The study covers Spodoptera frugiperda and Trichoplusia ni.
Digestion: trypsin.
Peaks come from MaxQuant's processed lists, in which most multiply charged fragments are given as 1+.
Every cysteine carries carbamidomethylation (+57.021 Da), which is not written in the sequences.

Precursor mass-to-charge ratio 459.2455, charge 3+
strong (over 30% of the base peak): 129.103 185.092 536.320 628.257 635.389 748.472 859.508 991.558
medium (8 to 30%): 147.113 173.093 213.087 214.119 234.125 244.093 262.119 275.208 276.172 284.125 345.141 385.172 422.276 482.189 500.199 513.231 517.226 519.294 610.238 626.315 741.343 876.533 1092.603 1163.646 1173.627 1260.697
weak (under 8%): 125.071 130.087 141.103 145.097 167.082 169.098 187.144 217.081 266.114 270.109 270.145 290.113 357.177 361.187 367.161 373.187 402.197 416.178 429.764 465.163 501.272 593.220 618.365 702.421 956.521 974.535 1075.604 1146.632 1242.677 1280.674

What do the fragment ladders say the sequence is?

Neutral mass 1374.715 Da (precursor m/z 459.2455, 3+).

y ladder (C-terminus first), start = water + proton (19.018):
y1 147.113: +128.095 = K
y2 275.208: +128.095 = K
y3 422.276: +147.068 = F
y4 536.320: +114.044 = N
y5 635.389: +99.069 = V
y6 748.472: +113.083 = L/I
y7 876.533: +128.061 = Q
y8 991.558: +115.025 = D
y9 1092.603: +101.045 = T
y10 1163.646: +71.043 = A
y11 1260.697: +97.051 = P
Whole peptide (MH+) minus the last y ion: 115.02 = D

b series | from N-terminus | start H+ (1.007):
b2 213.087: +212.080 = possibly D + P (order not shown)
b3 284.125: +71.038 = A
b4 385.172: +101.047 = T
b5 500.199: +115.027 = D
b6 628.257: +128.058 = Q
b7 741.343: +113.086 = L/I

Result: DPATDQLVNFKK, 1374.714 Da (calculated). Caveat: nothing in these steps tells L from I.

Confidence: almost certain, 99%
Ions assigned: {"536.32": "y4", "635.39": "y5", "185.09": "a2", "628.26": "b6", "991.56": "y8", "748.47": "y6", "859.51": "y7-NH3", "129.10": "y1-H2O", "275.21": "y2", "1163.65": "y10", "213.09": "b2", "422.28": "y3", "385.17": "b4", "513.23": "int PATDQ", "741.34": "b7", "1260.70": "y11", "1092.60": "y9", "284.13": "b3", "876.53": "y7", "519.29": "y4-NH3", "276.17": "int FK", "500.20": "b5", "147.11": "y1", "626.32": "int PATDQL", "244.09": "int DQ", "262.12": "int NF", "482.19": "b5-H2O", "214.12": "int VN", "234.13": "int NF-CO", "345.14": "int TDQ", "173.09": "int AT", "367.16": "b4-H2O", "974.54": "y8-NH3", "145.10": "int AT-CO", "169.10": "int PA", "130.09": "y1-NH3", "618.37": "y5-NH3", "1242.68": "y11-H2O", "361.19": "int VNF", "217.08": "int TD", "266.11": "b3-H2O", "270.15": "int PAT", "357.18": "a4", "141.10": "int PA-CO", "416.18": "int ATDQ"}